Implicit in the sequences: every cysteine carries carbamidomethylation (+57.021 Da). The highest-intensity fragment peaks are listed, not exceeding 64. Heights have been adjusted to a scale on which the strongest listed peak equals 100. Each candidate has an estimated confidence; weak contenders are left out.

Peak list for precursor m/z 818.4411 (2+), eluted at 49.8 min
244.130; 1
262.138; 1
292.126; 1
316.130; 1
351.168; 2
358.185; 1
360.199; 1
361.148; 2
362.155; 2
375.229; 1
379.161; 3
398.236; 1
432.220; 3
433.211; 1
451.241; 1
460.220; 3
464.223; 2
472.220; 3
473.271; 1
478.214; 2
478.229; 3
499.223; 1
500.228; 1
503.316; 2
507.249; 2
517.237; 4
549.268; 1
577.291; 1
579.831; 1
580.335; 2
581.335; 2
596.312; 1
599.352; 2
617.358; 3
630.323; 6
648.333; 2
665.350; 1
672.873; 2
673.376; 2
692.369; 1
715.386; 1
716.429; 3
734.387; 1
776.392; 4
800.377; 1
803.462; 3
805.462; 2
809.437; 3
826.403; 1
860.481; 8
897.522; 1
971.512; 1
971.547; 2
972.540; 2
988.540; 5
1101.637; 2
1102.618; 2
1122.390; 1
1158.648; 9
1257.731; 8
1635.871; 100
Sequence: SGFSVGLQGSVNKIDK, firm
Calculated monoisotopic mass: 1634.8628 Da; Share of listed intensity explained: 81%; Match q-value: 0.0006
Ion assignments: 1635.871 = prec; 1158.648 = y11; 860.481 = y8; 1257.731 = y12; 630.323 = b7-18; 988.540 = y9; 517.237 = b6-18; 776.392 = b8; 809.437 = prec-18^2; 716.429 = y6; 478.229 = b5; 617.358 = y5; 460.220 = b5-18; 379.161 = b4; 803.462 = y7; 673.376 = y13^2+i; 1101.637 = y10; 648.333 = b7; 672.873 = y13^2; 361.148 = b4-18; 351.168 = a4; 503.316 = y4; 599.352 = y5-18; 580.335 = y11^2+i; 292.126 = b3; 971.512 = y9-17; 579.831 = y11^2; 244.130 = y2-18; 262.138 = y2; 375.229 = y3; 398.236 = internal-VGLQ

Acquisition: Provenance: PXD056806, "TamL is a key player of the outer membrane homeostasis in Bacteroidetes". The sample was taken from Flavobacterium johnsoniae. The study asks what the TamA-like lipoprotein TamL does in the Bacteroidota Flavobacterium johnsoniae, using an IPTG-controlled TamL depletion strain. Cells were grown with IPTG (TamL expressed) or without it (TamL depleted), and outer membrane fractions and outer membrane vesicles were compared by label-free proteomics, with lipidomics and pull-downs as further analyses. Conditions of this sample: medium: CYE medium. The protease here was trypsin. MS/MS acquired on timsTOF Pro.